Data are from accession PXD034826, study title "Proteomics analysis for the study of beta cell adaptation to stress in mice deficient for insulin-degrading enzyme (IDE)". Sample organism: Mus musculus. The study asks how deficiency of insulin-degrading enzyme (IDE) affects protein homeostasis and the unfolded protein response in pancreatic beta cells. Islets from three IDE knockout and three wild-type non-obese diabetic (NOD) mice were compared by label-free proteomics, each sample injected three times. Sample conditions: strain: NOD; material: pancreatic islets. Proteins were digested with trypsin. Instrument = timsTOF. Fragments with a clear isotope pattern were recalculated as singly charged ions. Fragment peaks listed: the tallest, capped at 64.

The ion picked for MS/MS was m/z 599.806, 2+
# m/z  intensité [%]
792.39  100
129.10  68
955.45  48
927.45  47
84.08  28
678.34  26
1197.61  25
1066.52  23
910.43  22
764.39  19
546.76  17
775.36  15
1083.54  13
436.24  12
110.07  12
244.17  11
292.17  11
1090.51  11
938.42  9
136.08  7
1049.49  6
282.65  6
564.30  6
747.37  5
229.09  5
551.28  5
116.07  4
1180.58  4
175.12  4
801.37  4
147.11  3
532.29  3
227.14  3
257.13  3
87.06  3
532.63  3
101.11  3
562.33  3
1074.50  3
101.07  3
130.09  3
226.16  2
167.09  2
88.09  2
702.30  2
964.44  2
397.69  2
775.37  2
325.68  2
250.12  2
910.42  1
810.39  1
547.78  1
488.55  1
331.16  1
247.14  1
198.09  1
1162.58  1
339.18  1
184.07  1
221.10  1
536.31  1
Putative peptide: KC(+57.02)REAFYPK (confidence 90%)
Mods: carbamidomethylation on C2; Elemental formula: C54H83N15O14S; Theoretical neutral mass: 1197.5965 Da; Backbone bonds with an ion: 3 of 8; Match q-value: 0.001; Protein's organism: Mus musculus; Neutral mass: 1197.597 Da; Order not shown by the fragments: K1-F6
Peak assignments:
- 147.11: y1
- 244.17: y2
- 792.39: b6
- 955.45: b7
- 129.10: y1-H2O
- 130.09: y1-NH3
- 227.14: y2-NH3
- 775.36: b6-NH3
- 938.42: b7-NH3
- 101.11: a1
- 927.45: a7
- 84.08: imm. K-NH3
- 136.08: imm. Y